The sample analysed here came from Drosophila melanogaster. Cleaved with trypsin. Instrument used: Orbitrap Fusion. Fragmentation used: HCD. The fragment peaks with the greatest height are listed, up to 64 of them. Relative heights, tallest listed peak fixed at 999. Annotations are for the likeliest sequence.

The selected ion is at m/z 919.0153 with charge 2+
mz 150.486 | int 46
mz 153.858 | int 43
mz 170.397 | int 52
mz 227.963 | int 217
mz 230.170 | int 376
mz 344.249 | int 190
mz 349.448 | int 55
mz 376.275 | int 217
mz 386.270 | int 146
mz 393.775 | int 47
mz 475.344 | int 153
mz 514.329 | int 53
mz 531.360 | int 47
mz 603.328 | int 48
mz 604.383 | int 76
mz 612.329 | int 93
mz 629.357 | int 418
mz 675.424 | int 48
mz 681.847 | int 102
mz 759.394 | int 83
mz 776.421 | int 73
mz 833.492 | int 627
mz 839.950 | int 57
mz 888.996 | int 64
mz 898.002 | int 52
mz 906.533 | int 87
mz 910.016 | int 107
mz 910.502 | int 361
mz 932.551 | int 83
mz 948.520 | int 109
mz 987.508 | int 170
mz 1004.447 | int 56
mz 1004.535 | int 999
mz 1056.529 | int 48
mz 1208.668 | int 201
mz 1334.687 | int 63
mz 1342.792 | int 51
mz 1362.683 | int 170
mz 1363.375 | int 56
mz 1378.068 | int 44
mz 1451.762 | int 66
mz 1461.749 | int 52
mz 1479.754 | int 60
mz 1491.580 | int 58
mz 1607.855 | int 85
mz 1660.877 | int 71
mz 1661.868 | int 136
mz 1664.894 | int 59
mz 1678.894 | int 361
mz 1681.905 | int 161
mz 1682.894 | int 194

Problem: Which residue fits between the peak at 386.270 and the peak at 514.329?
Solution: Taking the difference yields 128.059, in agreement with glutamine (Q), residue mass 128.059.

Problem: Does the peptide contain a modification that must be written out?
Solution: Yes, as follows: a TMT 6/10/11-plex tag on the N-terminus and a TMT 6/10/11-plex tag on K12.

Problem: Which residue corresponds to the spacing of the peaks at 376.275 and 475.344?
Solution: A difference of 99.069 is observed; it matches valine (V), residue mass 99.068.

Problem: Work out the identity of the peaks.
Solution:
230.170 → whole tag
376.275 → y1+
386.270 → b1+
475.344 → y2+
514.329 → b2+
604.383 → y3+
612.329 → b3-NH3+
629.357 → b3+
675.424 → y4+
681.847 → b10++
759.394 → b4-NH3+
776.421 → b4+
833.492 → y6+
910.016 → parent-H2O++
910.502 → parent-NH3++
948.520 → y7+
987.508 → b6-NH3+
1004.535 → b6+
1208.668 → y9+
1334.687 → a10+
1362.683 → b10+
1451.762 → y11+
1461.749 → b11+

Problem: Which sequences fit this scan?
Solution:
1. [TMT6plex]-RQDFIDGTAEVK[TMT6plex] (prob. 99%)

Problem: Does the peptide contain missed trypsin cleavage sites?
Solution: 1: after R1.

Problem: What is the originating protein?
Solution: Apolipophorins (apolpp, Q9V496), residues 2369 to 2380.

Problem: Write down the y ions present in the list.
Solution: y1, y2, y3, y4, y6, y7, y9 and y11.

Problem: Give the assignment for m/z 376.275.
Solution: m/z 376.275 is assigned as y1+, that is, the last residue (K), charge 1+.